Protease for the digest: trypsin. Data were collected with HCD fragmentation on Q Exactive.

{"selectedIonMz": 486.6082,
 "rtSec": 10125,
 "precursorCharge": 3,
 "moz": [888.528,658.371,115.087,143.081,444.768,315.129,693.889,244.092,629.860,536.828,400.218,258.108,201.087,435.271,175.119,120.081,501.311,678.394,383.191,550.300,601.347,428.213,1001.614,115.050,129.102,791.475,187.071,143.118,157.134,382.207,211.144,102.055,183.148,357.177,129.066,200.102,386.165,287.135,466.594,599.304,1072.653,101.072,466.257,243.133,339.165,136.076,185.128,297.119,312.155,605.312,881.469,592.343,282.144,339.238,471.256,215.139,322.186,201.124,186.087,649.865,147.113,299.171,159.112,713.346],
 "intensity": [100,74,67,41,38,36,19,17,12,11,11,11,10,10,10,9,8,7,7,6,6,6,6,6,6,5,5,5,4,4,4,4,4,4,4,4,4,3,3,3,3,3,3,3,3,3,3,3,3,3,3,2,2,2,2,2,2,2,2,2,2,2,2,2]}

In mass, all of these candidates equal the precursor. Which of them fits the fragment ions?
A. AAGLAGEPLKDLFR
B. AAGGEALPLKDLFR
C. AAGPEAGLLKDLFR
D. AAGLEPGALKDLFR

B.

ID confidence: 0.99
Interpreted peaks: 888.528: y7 | 658.371: y12++ | 115.087: a2 | 143.081: b2 | 444.768: y7++ | 315.129: internal AGGE | 693.889: y13++ | 244.092: internal GGE | 629.860: y11++ | 536.828: y9++ | 258.108: internal GEA | 201.087: internal EA | 435.271: y3 | 175.119: y1 | 120.081: imm. F | 501.311: y8++ | 678.394: y5 | 550.300: y4 | 601.347: y10++ | 1001.614: y8 | 115.050: internal GG | 791.475: y6 | 187.071: internal GE | 157.134: internal AL-CO | 211.144: internal LP | 102.055: imm. E | 183.148: internal LP-CO | 129.066: internal AG | 200.102: b3 | 386.165: b5 | 1072.653: y9 | 101.072: internal AG-CO | 185.128: internal AL | 592.343: y10-H2O++ | 339.238: internal PLK | 322.186: y2 | 186.087: internal AGG